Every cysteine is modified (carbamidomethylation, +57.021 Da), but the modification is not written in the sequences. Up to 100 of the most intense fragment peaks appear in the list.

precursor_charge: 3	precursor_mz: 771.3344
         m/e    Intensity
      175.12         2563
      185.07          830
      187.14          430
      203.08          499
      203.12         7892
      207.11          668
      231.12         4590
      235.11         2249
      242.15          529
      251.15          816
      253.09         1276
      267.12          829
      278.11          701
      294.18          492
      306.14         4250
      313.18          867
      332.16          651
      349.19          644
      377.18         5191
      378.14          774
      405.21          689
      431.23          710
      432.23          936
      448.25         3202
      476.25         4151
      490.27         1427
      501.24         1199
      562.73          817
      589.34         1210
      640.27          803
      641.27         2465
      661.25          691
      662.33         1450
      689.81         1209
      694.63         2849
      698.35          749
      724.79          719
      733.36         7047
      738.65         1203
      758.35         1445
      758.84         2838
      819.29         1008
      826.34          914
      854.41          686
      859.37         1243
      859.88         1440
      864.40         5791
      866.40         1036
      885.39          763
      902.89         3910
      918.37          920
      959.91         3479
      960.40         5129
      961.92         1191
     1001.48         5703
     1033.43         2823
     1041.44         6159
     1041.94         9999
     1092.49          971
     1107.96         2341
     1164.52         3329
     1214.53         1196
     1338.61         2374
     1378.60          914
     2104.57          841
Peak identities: 175.12 = y1 | 662.33 = y5 | 733.36 = y6 | 864.40 = y7 | 1001.48 = y8 | 501.24 = y8(2+) | 1164.52 = y9 | 1378.60 = y11 | 689.81 = y11(2+) | 758.35 = y12(2+) | 859.37 = y14(2+) | 902.89 = y15(2+) | 959.91 = y16(2+) | 640.27 = y16(3+) | 1041.44 = y17(2+) | 694.63 = y17(3+) | 231.12 = b2 | 724.79 = b12(2+) | 203.12 = a2 | 203.08 = internal MA | 253.09 = internal DH | 278.11 = internal YN | 1041.94 = y17(2+) isotope
ID: VMYNSSDHDVYHMAVEMQR [0.99]
Theoretical neutral mass: 2310.9820 Da
Precursor error: -0.3 ppm
Share of listed intensity explained: 54%
Cleavages seen: 12 of 18
Organism: Homo sapiens
Measured neutral mass: 2310.981 Da

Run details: The sample was obtained from Homo sapiens. The sample: strain: K562; treatment: none (nuclear proteome); extract: nuclear extract, FASP digest; method: label-free, SAX fractionation; fraction: SAX pH 5. Fragmentation was done with HCD.